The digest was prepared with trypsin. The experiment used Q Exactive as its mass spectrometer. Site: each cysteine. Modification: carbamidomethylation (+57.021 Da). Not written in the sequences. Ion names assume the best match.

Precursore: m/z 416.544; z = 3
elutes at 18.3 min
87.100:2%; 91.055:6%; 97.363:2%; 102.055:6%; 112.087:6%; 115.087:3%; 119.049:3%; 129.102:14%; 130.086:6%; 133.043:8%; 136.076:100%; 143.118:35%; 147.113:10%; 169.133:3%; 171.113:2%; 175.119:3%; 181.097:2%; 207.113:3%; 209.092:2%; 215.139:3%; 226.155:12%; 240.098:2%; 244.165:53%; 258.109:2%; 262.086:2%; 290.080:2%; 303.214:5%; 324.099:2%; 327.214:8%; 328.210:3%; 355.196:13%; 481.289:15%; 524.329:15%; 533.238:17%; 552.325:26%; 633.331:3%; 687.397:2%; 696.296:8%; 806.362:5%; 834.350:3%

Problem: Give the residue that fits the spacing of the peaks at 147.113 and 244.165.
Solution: Gap: 97.052 | Match: proline (P) | Residue mass: 97.053

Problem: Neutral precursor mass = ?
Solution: 1246.610 Da. Working: subtract the proton mass 1.00728 from the m/z, then multiply by 3.

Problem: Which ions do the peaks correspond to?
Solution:
  102.06 Imm-E
  112.09 Imm-R-NH3
  129.10 y1-H2O+
  130.09 y1-NH3+
  133.04 Imm-C(cam)
  136.08 Imm-Y
  143.12 a2+
  147.11 y1+
  171.11 b2+
  226.16 y2-H2O+
  244.17 y2+
  262.09 internal-CE-CO
  290.08 internal-CE
  324.10 internal-YC
  327.21 b3+
  355.20 y3-H2O+
  481.29 b5+
  524.33 a6+
  533.24 y4+
  552.33 b6+
  696.30 y5+

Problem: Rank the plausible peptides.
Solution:
#1 GIRPGAYCEPK: very strong